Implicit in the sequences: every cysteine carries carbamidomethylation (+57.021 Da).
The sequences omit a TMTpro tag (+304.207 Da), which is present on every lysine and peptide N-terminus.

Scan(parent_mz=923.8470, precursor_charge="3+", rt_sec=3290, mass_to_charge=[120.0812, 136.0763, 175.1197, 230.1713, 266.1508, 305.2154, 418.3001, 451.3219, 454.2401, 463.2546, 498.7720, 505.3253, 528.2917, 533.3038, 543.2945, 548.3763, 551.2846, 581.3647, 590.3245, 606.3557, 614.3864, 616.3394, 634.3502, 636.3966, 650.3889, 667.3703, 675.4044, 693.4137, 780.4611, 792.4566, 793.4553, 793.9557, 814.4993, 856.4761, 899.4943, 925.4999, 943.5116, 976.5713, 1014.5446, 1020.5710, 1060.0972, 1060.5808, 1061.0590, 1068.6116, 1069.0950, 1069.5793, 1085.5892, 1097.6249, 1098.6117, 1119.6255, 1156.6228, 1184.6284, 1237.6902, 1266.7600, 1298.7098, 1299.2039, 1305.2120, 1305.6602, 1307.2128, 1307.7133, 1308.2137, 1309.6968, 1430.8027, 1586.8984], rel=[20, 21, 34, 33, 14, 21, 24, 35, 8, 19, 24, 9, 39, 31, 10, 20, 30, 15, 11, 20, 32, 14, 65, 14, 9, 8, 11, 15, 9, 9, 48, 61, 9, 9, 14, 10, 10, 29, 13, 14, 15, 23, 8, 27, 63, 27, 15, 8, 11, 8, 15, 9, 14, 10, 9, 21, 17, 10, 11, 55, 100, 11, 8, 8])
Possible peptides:
1. GGNTPPALGDLFAGGFPVLRPAGQR | 0.90
Modifications: only the fixed ones
Molecular formula: C119[13C]7H198N34[15N]2O34
Monoisotopic mass: 2768.5047 Da
Precursor mass error: +5.2 ppm
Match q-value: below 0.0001
Protein match: WAS/WASL-interacting protein family member 3 (Wipf3, P0C7L0)
Taxon: Mus musculus
Residues whose order the peaks leave open: G1-N3, P5-A7, L8-D10, L11-R20, P21-Q24
Labelled peaks: 120.0812 is immonium F, 175.1197 is y1, 266.1508 is int. PPA, 305.2154 is cleaved tag, 528.2917 is y5, 533.3038 is b3, 551.2846 is int. PPALGD, 606.3557 is a4, 616.3394 is b4-H2O, 634.3502 is b4, 667.3703 is y6-NH3, 793.4553 is y15 2+, 793.9557 is y15 2+ iso1, 899.4943 is b7, 976.5713 is y9-NH3, 1184.6284 is b10, 1237.6902 is y12-NH3

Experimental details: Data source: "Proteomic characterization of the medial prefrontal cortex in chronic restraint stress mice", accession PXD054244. In terms of species, the sample is from Mus musculus. Sample details: material: medial prefrontal cortex. Digested with trypsin. Spectrometer: Orbitrap Fusion Lumos.